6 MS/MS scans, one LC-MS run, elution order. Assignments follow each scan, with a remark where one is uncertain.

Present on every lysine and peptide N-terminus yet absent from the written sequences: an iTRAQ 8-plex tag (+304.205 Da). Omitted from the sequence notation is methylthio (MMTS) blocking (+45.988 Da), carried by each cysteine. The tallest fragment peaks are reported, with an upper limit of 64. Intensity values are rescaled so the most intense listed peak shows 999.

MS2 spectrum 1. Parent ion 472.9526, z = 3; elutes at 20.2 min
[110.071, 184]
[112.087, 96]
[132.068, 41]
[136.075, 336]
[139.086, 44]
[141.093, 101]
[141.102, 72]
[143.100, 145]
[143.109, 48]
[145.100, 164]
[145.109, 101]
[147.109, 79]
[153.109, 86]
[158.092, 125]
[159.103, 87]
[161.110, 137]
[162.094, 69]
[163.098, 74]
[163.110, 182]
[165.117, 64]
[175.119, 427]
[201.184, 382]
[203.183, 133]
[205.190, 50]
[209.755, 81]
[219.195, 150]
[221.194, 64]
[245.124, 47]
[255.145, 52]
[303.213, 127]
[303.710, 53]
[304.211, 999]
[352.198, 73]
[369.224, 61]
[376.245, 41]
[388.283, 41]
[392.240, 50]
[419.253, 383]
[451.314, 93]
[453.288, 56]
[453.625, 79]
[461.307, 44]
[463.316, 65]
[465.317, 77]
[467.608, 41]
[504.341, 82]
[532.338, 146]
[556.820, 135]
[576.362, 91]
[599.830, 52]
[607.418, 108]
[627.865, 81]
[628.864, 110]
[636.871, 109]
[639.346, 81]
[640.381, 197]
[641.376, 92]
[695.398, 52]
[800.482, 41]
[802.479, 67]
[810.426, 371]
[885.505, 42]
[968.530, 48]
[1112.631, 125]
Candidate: AFTADKR
How sure: unlikely
Peak labels:
[110.071, 184] (n/a)
[112.087, 96] (immonium R-NH3)
[132.068, 41] (n/a)
[136.075, 336] (n/a)
[139.086, 44] (n/a)
[141.093, 101] (n/a)
[141.102, 72] (n/a)
[143.100, 145] (n/a)
[143.109, 48] (n/a)
[145.100, 164] (n/a)
[145.109, 101] (n/a)
[147.109, 79] (n/a)
[153.109, 86] (n/a)
[158.092, 125] (y1-NH3)
[159.103, 87] (n/a)
[161.110, 137] (n/a)
[162.094, 69] (n/a)
[163.098, 74] (n/a)
[163.110, 182] (n/a)
[165.117, 64] (n/a)
[175.119, 427] (y1)
[201.184, 382] (n/a)
[203.183, 133] (n/a)
[205.190, 50] (n/a)
[209.755, 81] (n/a)
[219.195, 150] (n/a)
[221.194, 64] (n/a)
[245.124, 47] (n/a)
[255.145, 52] (n/a)
[303.213, 127] (n/a)
[303.710, 53] (n/a)
[304.211, 999] (y2++)
[352.198, 73] (n/a)
[369.224, 61] (n/a)
[376.245, 41] (b1)
[388.283, 41] (n/a)
[392.240, 50] (n/a)
[419.253, 383] (n/a)
[451.314, 93] (n/a)
[453.288, 56] (n/a)
[453.625, 79] (n/a)
[461.307, 44] (n/a)
[463.316, 65] (n/a)
[465.317, 77] (n/a)
[467.608, 41] (n/a)
[504.341, 82] (n/a)
[532.338, 146] (n/a)
[556.820, 135] (n/a)
[576.362, 91] (n/a)
[599.830, 52] (n/a)
[607.418, 108] (y2)
[627.865, 81] (n/a)
[628.864, 110] (n/a)
[636.871, 109] (n/a)
[639.346, 81] (n/a)
[640.381, 197] (n/a)
[641.376, 92] (n/a)
[695.398, 52] (b4)
[800.482, 41] (n/a)
[802.479, 67] (n/a)
[810.426, 371] (b5)
[885.505, 42] (n/a)
[968.530, 48] (n/a)
[1112.631, 125] (n/a)

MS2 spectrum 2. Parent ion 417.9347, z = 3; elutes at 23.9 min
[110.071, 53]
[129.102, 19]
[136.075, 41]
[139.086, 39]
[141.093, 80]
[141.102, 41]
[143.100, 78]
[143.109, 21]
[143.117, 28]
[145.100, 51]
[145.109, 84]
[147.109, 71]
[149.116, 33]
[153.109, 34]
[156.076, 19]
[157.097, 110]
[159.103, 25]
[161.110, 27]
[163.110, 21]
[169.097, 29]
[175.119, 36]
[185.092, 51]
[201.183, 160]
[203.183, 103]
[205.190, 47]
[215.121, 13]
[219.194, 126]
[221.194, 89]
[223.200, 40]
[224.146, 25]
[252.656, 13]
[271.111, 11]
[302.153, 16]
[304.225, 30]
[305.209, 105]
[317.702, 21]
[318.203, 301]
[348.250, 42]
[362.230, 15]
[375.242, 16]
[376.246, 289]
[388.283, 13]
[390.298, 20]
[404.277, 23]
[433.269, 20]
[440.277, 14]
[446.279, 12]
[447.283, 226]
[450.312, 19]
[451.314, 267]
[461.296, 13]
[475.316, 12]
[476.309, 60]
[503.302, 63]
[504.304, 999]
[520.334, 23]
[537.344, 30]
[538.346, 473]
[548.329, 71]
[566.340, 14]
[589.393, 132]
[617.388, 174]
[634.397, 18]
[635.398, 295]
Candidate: AAGIPSK
How sure: probable
Chemical formula: C42[13C]14H98N14[15N]2O15; Intensity explained: 65%
Peak labels:
[110.071, 53] (n/a)
[129.102, 19] (n/a)
[136.075, 41] (n/a)
[139.086, 39] (n/a)
[141.093, 80] (n/a)
[141.102, 41] (n/a)
[143.100, 78] (n/a)
[143.109, 21] (n/a)
[143.117, 28] (n/a)
[145.100, 51] (n/a)
[145.109, 84] (n/a)
[147.109, 71] (n/a)
[149.116, 33] (n/a)
[153.109, 34] (n/a)
[156.076, 19] (n/a)
[157.097, 110] (int PS-CO)
[159.103, 25] (n/a)
[161.110, 27] (n/a)
[163.110, 21] (n/a)
[169.097, 29] (n/a)
[175.119, 36] (n/a)
[185.092, 51] (int PS)
[201.183, 160] (n/a)
[203.183, 103] (n/a)
[205.190, 47] (n/a)
[215.121, 13] (n/a)
[219.194, 126] (n/a)
[221.194, 89] (n/a)
[223.200, 40] (n/a)
[224.146, 25] (n/a)
[252.656, 13] (n/a)
[271.111, 11] (n/a)
[302.153, 16] (n/a)
[304.225, 30] (n/a)
[305.209, 105] (cleaved tag)
[317.702, 21] (n/a)
[318.203, 301] (y3++)
[348.250, 42] (a1)
[362.230, 15] (n/a)
[375.242, 16] (n/a)
[376.246, 289] (b1)
[388.283, 13] (n/a)
[390.298, 20] (n/a)
[404.277, 23] (n/a)
[433.269, 20] (n/a)
[440.277, 14] (n/a)
[446.279, 12] (n/a)
[447.283, 226] (b2)
[450.312, 19] (n/a)
[451.314, 267] (y1)
[461.296, 13] (n/a)
[475.316, 12] (n/a)
[476.309, 60] (a3)
[503.302, 63] (n/a)
[504.304, 999] (b3)
[520.334, 23] (y2-H2O)
[537.344, 30] (n/a)
[538.346, 473] (y2)
[548.329, 71] (n/a)
[566.340, 14] (n/a)
[589.393, 132] (a4)
[617.388, 174] (b4)
[634.397, 18] (n/a)
[635.398, 295] (y3)

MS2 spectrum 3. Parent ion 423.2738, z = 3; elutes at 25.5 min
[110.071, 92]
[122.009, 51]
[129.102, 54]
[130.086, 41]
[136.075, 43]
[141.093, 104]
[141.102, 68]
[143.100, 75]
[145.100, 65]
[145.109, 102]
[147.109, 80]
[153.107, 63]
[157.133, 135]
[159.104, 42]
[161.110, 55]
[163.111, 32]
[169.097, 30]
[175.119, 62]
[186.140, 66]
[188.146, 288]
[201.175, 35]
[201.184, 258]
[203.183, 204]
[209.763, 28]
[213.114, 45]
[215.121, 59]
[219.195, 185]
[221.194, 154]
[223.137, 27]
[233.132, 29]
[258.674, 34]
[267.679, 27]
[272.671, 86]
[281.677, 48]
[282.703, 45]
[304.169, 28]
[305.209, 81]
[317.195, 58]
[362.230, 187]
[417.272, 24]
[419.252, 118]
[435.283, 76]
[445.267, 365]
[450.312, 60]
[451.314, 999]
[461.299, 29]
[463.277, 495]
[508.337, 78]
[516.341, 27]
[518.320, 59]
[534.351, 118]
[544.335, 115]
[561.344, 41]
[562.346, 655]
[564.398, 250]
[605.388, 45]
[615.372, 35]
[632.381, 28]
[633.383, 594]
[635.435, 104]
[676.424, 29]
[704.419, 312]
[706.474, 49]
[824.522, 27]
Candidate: VASAALK
How sure: unlikely
Peak labels:
[110.071, 92] (n/a)
[122.009, 51] (n/a)
[129.102, 54] (n/a)
[130.086, 41] (n/a)
[136.075, 43] (n/a)
[141.093, 104] (n/a)
[141.102, 68] (n/a)
[143.100, 75] (n/a)
[145.100, 65] (n/a)
[145.109, 102] (n/a)
[147.109, 80] (n/a)
[153.107, 63] (n/a)
[157.133, 135] (n/a)
[159.104, 42] (n/a)
[161.110, 55] (n/a)
[163.111, 32] (n/a)
[169.097, 30] (n/a)
[175.119, 62] (n/a)
[186.140, 66] (n/a)
[188.146, 288] (n/a)
[201.175, 35] (n/a)
[201.184, 258] (n/a)
[203.183, 204] (n/a)
[209.763, 28] (n/a)
[213.114, 45] (n/a)
[215.121, 59] (n/a)
[219.195, 185] (n/a)
[221.194, 154] (n/a)
[223.137, 27] (n/a)
[233.132, 29] (n/a)
[258.674, 34] (n/a)
[267.679, 27] (n/a)
[272.671, 86] (n/a)
[281.677, 48] (n/a)
[282.703, 45] (y2++)
[304.169, 28] (n/a)
[305.209, 81] (cleaved tag)
[317.195, 58] (n/a)
[362.230, 187] (n/a)
[417.272, 24] (precursor-H2O+++)
[419.252, 118] (n/a)
[435.283, 76] (n/a)
[445.267, 365] (n/a)
[450.312, 60] (n/a)
[451.314, 999] (y1)
[461.299, 29] (n/a)
[463.277, 495] (n/a)
[508.337, 78] (n/a)
[516.341, 27] (n/a)
[518.320, 59] (n/a)
[534.351, 118] (a3)
[544.335, 115] (b3-H2O)
[561.344, 41] (n/a)
[562.346, 655] (b3)
[564.398, 250] (y2)
[605.388, 45] (a4)
[615.372, 35] (b4-H2O)
[632.381, 28] (n/a)
[633.383, 594] (b4)
[635.435, 104] (y3)
[676.424, 29] (a5)
[704.419, 312] (b5)
[706.474, 49] (y4)
[824.522, 27] (n/a)

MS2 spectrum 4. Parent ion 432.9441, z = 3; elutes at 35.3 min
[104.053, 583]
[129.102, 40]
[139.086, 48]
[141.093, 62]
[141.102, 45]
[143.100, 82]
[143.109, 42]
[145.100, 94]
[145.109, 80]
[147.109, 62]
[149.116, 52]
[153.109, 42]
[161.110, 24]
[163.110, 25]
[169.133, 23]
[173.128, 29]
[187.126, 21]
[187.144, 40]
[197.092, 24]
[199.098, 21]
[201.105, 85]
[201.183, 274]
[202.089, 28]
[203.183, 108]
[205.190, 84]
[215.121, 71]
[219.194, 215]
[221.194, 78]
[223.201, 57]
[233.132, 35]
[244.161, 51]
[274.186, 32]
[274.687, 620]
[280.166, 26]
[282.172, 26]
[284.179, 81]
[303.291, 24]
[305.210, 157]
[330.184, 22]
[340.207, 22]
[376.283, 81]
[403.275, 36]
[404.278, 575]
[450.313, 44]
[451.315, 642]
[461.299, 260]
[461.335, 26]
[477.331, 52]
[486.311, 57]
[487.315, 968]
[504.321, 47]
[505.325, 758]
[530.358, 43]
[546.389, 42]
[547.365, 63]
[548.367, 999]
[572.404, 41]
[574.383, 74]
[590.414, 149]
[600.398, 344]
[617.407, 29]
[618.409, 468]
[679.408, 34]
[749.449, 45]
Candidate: none found

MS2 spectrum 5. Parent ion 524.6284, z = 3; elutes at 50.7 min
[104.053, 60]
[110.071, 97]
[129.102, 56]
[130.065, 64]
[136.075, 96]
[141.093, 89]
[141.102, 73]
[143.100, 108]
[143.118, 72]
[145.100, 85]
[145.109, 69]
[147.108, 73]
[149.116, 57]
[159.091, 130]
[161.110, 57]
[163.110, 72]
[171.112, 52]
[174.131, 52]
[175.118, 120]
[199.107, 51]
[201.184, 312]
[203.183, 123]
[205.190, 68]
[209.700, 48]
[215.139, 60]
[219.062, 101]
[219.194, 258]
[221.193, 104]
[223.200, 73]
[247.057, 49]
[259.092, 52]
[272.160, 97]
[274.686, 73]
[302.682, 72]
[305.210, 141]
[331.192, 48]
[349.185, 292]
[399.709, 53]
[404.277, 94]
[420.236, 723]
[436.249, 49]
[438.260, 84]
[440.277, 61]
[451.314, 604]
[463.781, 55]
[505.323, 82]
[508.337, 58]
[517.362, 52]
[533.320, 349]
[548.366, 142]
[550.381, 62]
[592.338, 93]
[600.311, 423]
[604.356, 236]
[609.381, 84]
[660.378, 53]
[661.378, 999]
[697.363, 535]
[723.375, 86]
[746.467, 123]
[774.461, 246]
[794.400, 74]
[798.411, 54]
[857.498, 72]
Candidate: LSIQECPK
How sure: possible
Peak labels:
[104.053, 60] (n/a)
[110.071, 97] (n/a)
[129.102, 56] (n/a)
[130.065, 64] (n/a)
[136.075, 96] (n/a)
[141.093, 89] (n/a)
[141.102, 73] (n/a)
[143.100, 108] (n/a)
[143.118, 72] (n/a)
[145.100, 85] (n/a)
[145.109, 69] (n/a)
[147.108, 73] (n/a)
[149.116, 57] (n/a)
[159.091, 130] (n/a)
[161.110, 57] (n/a)
[163.110, 72] (n/a)
[171.112, 52] (n/a)
[174.131, 52] (n/a)
[175.118, 120] (n/a)
[199.107, 51] (n/a)
[201.184, 312] (n/a)
[203.183, 123] (n/a)
[205.190, 68] (n/a)
[209.700, 48] (n/a)
[215.139, 60] (n/a)
[219.062, 101] (n/a)
[219.194, 258] (n/a)
[221.193, 104] (n/a)
[223.200, 73] (n/a)
[247.057, 49] (n/a)
[259.092, 52] (n/a)
[272.160, 97] (n/a)
[274.686, 73] (y2++)
[302.682, 72] (n/a)
[305.210, 141] (cleaved tag)
[331.192, 48] (n/a)
[349.185, 292] (y3++)
[399.709, 53] (n/a)
[404.277, 94] (n/a)
[420.236, 723] (n/a)
[436.249, 49] (n/a)
[438.260, 84] (n/a)
[440.277, 61] (n/a)
[451.314, 604] (y1)
[463.781, 55] (n/a)
[505.323, 82] (b2)
[508.337, 58] (n/a)
[517.362, 52] (n/a)
[533.320, 349] (n/a)
[548.366, 142] (y2)
[550.381, 62] (n/a)
[592.338, 93] (n/a)
[600.311, 423] (n/a)
[604.356, 236] (n/a)
[609.381, 84] (n/a)
[660.378, 53] (n/a)
[661.378, 999] (n/a)
[697.363, 535] (y3)
[723.375, 86] (n/a)
[746.467, 123] (b4)
[774.461, 246] (n/a)
[794.400, 74] (n/a)
[798.411, 54] (n/a)
[857.498, 72] (b5-H2O)

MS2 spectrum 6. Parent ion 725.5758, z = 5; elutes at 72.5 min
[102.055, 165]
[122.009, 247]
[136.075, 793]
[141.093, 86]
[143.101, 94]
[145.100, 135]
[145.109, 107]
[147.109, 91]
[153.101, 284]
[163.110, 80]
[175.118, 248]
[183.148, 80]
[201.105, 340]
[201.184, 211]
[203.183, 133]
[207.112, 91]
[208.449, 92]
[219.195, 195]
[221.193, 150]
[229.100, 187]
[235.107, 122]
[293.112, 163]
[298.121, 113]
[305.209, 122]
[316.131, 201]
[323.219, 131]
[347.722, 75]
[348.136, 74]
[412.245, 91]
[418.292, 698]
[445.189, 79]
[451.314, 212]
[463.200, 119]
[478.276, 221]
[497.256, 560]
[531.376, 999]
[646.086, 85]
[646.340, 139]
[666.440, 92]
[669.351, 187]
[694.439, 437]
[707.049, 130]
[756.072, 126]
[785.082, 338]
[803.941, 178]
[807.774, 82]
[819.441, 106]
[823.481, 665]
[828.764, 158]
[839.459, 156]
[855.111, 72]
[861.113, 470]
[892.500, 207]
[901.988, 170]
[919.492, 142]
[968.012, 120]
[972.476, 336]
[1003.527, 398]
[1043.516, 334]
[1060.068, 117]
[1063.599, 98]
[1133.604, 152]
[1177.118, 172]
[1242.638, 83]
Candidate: no reliable match

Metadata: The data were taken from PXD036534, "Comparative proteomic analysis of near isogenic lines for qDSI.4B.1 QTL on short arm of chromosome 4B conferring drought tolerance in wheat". Organism: Triticum aestivum. Near-isogenic wheat lines differing at the drought tolerance QTL qDSI.4B.1 on chromosome 4BS (tolerant versus susceptible isolines) were grown under well-watered or drought stress conditions, and flag leaves were sampled 7 days after anthesis. Leaf proteomes were compared by iTRAQ 8-plex labelling to find proteins behind the tolerance, with three biological replicates. The sample: strain: near-isogenic line pair qDSI.4B.1-8; material: flag leaf; time: 7 days after anthesis; fraction: 8. Proteins were digested with trypsin. Which instrument? Q Exactive HF.